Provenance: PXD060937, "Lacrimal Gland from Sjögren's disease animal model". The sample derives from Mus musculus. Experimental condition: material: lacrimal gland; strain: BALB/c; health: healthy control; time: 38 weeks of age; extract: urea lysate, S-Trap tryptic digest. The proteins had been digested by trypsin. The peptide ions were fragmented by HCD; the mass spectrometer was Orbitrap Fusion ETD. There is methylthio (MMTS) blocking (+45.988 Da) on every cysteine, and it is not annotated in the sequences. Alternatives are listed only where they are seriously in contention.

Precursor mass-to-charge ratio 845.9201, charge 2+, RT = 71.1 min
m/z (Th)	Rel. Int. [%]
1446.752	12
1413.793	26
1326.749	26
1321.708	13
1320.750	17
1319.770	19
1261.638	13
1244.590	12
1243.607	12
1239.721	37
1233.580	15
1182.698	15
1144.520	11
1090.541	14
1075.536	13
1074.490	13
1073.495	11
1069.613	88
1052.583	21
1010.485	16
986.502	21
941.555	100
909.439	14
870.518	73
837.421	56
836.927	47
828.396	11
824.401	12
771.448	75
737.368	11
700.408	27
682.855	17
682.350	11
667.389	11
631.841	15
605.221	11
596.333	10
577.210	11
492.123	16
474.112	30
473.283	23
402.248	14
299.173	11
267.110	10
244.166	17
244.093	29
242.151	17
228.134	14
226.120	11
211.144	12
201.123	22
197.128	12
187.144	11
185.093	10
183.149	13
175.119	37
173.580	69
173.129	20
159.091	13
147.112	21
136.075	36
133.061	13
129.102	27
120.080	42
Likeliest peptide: QCSSGLQAVANIAGGIR
Posterior probability: 99%
Other candidates: none
PTMs: only the fixed ones; Formula: C68H119N23O23S2; Cleavages seen: 12 of 16; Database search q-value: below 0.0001; Residues whose order the peaks leave open: Q1-C2, N11-I12, G14-I16
Interpreted peaks: 941.555 y10; 1069.613 y11; 771.448 y8; 870.518 y9; 836.927 precursor-H2O(2+); 1239.721 y13; 175.119 y1; 700.408 y7; 1326.749 y14; 1413.793 y15; 473.283 y5; 1052.583 y11-NH3; 242.151 internal LQ; 492.123 b5-NH3; 1182.698 y12; 402.248 y4; 228.134 internal NI; 299.173 internal GLQ